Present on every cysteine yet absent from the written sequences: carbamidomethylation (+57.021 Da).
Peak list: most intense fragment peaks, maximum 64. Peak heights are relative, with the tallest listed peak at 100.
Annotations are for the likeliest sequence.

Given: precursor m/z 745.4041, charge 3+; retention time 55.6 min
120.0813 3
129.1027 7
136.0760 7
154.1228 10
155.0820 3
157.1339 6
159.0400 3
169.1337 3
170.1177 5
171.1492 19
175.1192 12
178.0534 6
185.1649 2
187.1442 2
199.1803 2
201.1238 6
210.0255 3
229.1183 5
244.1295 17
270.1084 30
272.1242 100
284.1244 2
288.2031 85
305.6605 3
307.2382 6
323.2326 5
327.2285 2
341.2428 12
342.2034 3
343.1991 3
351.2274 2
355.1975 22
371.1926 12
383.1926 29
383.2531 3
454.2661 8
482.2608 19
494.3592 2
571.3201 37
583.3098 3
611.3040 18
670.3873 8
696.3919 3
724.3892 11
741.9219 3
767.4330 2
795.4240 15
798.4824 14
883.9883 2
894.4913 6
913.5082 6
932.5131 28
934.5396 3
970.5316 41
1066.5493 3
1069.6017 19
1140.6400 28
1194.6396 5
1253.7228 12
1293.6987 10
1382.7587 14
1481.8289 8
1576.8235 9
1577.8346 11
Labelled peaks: 175.1192 y1+ +R; 288.2031 y2+ +I; 571.3201 y5+ +PAD; 670.3873 y6+ +V; 798.4824 y7+ +K; 913.5082 y8+ +D; 970.5316 y9+ +G; 1069.6017 y10+ +V; 1140.6400 y11+ +A; 1253.7228 y12+ +I; 1382.7587 y13+ +E; 1481.8289 y14+ +V; 883.9883 y17++ +GDI; 932.5131 y18++ +P; 159.0400 b1+ +(carb)-D; 272.1242 b2+ +I; 371.1926 b3+ +V; 244.1295 a2+; 343.1991 a3+; 155.0820 internal PG; 201.1238 internal DI-CO; 229.1183 internal DI; 270.1084 internal PGD; 284.1244 internal PAD; 342.2034 internal IVE; 383.1926 internal PGDI; 482.2608 internal PGDIV; 611.3040 internal PGDIVE
Putative peptide: (carb)-DIVPGDIVEIAVGDKVPADIR
ID confidence: highly likely
Modifications: carbamylation on the N-terminus
Elemental formula: C98H164N26O33
Monoisotopic mass: 2233.1954 Da
Share of listed intensity explained: 72%
Bond coverage: 16 of 20
Observed mass: 2233.190 Da
Order not fixed by the main ion series: G5-I7, P17-D19

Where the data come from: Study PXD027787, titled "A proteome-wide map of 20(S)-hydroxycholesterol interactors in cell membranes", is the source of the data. The sample was taken from Mus musculus. The sample: strain: NIH3T3; material: cell lysate; extract: biotinylated 20(S)-hydroxycholesterol probe pulldown. Proteins were subjected to digestion with trypsin. Tandem mass spectra were obtained by HCD.